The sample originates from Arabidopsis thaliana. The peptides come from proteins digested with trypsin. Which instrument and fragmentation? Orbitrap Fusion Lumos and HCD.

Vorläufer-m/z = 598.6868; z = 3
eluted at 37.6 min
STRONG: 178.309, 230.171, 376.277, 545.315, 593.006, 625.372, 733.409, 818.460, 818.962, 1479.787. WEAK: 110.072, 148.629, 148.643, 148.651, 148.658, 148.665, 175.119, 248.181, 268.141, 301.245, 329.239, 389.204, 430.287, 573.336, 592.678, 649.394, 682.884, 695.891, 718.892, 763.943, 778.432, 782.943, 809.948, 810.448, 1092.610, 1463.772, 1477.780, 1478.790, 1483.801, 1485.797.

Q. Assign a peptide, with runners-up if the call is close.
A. [TMT6plex]-VTDNK[TMT6plex]EC[Carbamidomethyl]LK[TMT6plex]
Match probability: 99%

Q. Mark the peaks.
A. whole tag at 230.171; a1 at 301.245; b1 at 329.239; y1 at 376.277; b2 at 430.287; b3 at 545.315; b6^2 at 573.336; precursor-H2O^3 at 592.678; precursor-NH3^3 at 593.006; y6^2 at 625.372; y3 at 649.394; y7^2 at 682.884; y8^2 at 733.409; y4 at 778.432

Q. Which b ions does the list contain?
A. b1, b2, b3 and b6.

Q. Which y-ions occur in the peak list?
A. y1, y3, y4, y6, y7 and y8.

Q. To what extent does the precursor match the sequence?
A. The calculated m/z equals 598.6848; accordingly, the error equals +3.3 ppm.

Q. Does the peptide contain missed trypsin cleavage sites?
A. Total missed: 1 (after K5).